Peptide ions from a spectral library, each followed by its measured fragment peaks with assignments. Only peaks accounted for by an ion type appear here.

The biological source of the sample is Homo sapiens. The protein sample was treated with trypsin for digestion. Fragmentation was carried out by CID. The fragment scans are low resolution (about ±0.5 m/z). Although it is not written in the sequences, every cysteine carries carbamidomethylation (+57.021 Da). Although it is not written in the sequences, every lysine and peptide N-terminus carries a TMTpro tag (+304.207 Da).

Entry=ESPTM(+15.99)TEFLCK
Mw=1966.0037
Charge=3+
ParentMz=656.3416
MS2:
(362.7,8) (y_3++)
(436.3,11) (y_4++)
(451.3,49) (y_1)
(452.3,7) (y_1 iso1)
(521.3,3) (b_2)
(539.7,30) (b_7-H2O++)
(548.7,21) (b_7++)
(551.3,3) (y_6++)
(593.3,2) (y_2-H2O)
(611.3,100) (y_2)
(612.4,21) (y_2 iso1)
(613.3,22) (b_8-H2O++)
(622.3,56) (b_8++)
(678.8,53) (b_9++)
(724.4,22) (y_3)
(725.3,5) (y_3 iso1)
(866.5,7) (b_5)
(867.4,2) (b_5 iso1)
(871.5,11) (y_4)
(872.4,5) (y_4 iso1)
(967.4,2) (b_6)
(1096.5,17) (b_7)
(1097.5,5) (b_7 iso1)
(1243.5,7) (b_8)
(1244.6,4) (b_8 iso1)
(1356.7,3) (b_9)
Confidence in the match: 0.99